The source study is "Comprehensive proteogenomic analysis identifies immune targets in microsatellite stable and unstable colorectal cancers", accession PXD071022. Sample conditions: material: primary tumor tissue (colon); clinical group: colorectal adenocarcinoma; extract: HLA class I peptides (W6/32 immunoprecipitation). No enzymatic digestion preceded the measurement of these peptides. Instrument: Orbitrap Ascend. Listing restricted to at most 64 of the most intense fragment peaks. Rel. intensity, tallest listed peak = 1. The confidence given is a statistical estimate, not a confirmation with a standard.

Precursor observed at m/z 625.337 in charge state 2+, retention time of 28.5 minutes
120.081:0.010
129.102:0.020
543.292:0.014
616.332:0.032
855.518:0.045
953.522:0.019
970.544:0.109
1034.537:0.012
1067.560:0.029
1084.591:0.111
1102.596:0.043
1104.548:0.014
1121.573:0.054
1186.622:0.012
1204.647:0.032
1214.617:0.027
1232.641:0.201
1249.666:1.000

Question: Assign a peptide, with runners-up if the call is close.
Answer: KSKRNLQDNF
Estimated confidence: 0.99

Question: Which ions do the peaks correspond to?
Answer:
1249.666	parent
1084.591	b9
970.544	b8
1121.573	y9
855.518	b7
616.332	parent-H2O++
1067.560	b9-NH3
953.522	b8-NH3
1104.548	y9-NH3
1034.537	y8
120.081	immonium F